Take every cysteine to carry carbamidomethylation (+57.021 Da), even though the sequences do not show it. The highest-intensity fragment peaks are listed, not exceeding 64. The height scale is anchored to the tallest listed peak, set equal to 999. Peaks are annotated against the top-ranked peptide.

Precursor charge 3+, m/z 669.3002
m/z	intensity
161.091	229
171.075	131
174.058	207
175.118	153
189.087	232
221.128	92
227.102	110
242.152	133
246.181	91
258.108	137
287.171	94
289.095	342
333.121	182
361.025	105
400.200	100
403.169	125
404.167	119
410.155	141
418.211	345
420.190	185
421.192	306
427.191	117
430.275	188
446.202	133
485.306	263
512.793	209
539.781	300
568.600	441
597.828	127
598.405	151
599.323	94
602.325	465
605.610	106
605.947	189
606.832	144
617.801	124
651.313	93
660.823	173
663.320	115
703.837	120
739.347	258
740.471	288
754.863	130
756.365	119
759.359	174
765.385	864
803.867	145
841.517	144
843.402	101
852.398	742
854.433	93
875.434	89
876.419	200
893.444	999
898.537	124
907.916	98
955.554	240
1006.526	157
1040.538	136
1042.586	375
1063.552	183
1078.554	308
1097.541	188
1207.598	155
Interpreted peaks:
y1: 175.118
y5: 599.323
y6: 759.359
y9: 1040.538
y10: 1097.541
y11²⁺: 617.801
y13²⁺: 703.837
y14²⁺: 739.347
y15²⁺: 803.867
y16²⁺: 852.398
y16³⁺: 568.600
b1: 174.058
y7-H2O: 854.433
y16-H2O²⁺: 843.402
y17-H2O²⁺: 907.916
Candidate: (ac)-MEPEAGDHGPALCSLHSR [99%]
Modified residues: acetylation on the N-terminus; Explained intensity: 23%; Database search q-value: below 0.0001; Taxon: Cricetulus griseus

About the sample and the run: Species of origin: Cricetulus griseus. Experimental condition: strain: CHO-K1 (monoclonal antibody producing); material: cells; medium: SFM-II; treatment: temperature shift to 31 °C. Digestion enzyme: trypsin. Precursors were fragmented using HCD; instrument: Orbitrap Eclipse.